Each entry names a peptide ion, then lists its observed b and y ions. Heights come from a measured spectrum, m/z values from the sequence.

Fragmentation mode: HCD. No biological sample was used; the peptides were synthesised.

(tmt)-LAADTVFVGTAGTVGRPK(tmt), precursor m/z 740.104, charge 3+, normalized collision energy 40
1418.832 = 38% "y12"
1271.763 = 39% "y11"
1172.695 = 74% "y10"
1115.673 = 18% "y9"
1103.630 = 8% "b9"
1046.608 = 7% "b8"
1014.626 = 21% "y8"
947.540 = 39% "b7"
938.528 = 8% "y17^2"
886.567 = 11% "y6"
809.978 = 6% "y14^2"
800.472 = 76% "b6"
759.454 = 6% "y13^2"
709.919 = 11% "y12^2"
701.403 = 99% "b5"
686.451 = 7% "y4"
636.385 = 15% "y11^2"
600.355 = 76% "b4"
586.851 = 8% "y10^2"
558.340 = 24% "y9^2"
485.328 = 18% "b3"
473.328 = 100% "y2"
414.291 = 40% "b2"
376.276 = 71% "y1"
343.254 = 68% "b1"

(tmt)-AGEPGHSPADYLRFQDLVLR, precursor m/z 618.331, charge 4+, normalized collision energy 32
915.487 = 2% "y15^2"
890.509 = 2% "y7"
865.437 = 3% "b7"
846.957 = 42% "y14^2"
803.441 = 100% "y13^2"
778.405 = 3% "b6"
754.915 = 6% "y12^2"
719.396 = 7% "y11^2"
695.352 = 2% "b17^3"
662.018 = 9% "y17^3"
661.883 = 19% "y10^2"
657.657 = 3% "b16^3"
641.346 = 47% "b5"
629.667 = 1% "y16^3"
615.382 = 2% "y5"
610.660 = 8% "y15^3"
584.324 = 3% "b4"
580.351 = 2% "y9^2"
574.780 = 5% "b10^2"
564.974 = 1% "y14^3"
535.963 = 8% "y13^3"
517.267 = 1% "b9^2"
500.355 = 14% "y4"
487.271 = 35% "b3"
433.222 = 52% "b7^2"
389.706 = 48% "b6^2"
358.229 = 2% "b2"
175.119 = 10% "y1"
120.081 = 4% "Imm-F"

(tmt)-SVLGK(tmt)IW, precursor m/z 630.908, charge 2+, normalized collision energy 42
944.613 = 13% "y6"
845.545 = 38% "y5"
732.461 = 54% "y4"
675.439 = 14% "y3"
586.376 = 30% "b4"
529.355 = 76% "b3"
528.863 = 22% "b6^2"
472.321 = 81% "b5^2"
416.271 = 93% "b2"
317.202 = 100% "b1"

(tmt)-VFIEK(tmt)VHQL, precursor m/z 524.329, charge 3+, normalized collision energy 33
720.442 = 1% "b8^2"
718.434 = 3% "b4"
656.413 = 71% "b7^2"
621.874 = 1% "y8^2"
589.391 = 3% "b3"
587.884 = 100% "b6^2"
538.349 = 51% "b5^2"
496.288 = 1% "y4"
476.307 = 5% "b2"
427.276 = 2% "y5^2"
397.219 = 12% "y3"
329.239 = 5% "b1"
260.160 = 13% "y2"
132.102 = 2% "y1"

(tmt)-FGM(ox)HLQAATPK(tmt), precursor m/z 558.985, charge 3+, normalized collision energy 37
957.593 = 1% "y7"
844.509 = 10% "y6"
831.438 = 4% "b5"
718.354 = 22% "b4"
716.450 = 22% "y5"
645.413 = 20% "y4"
581.295 = 26% "b3"
574.376 = 18% "y3"
551.289 = 2% "b8^2"
515.771 = 8% "b7^2"
480.252 = 18% "b6^2"
473.328 = 100% "y2"
434.260 = 14% "b2"
416.223 = 13% "b5^2"
376.276 = 23% "y1"
359.681 = 39% "b4^2"
237.168 = 7% "y2^2"

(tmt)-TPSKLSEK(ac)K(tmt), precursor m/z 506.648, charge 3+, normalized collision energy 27
972.556 = 4% "b7"
875.540 = 19% "y5"
762.456 = 100% "y4"
756.482 = 14% "b5"
675.424 = 73% "y3"
643.398 = 17% "b4"
571.835 = 21% "b8^2"
546.381 = 89% "y2"
486.782 = 26% "b7^2"
438.274 = 12% "y5^2"
422.260 = 40% "b6^2"
381.732 = 30% "y4^2"
378.744 = 76% "b5^2"
376.276 = 78% "y1"
338.216 = 10% "y3^2"
331.218 = 3% "b1"
322.202 = 72% "b4^2"
273.694 = 19% "y2^2"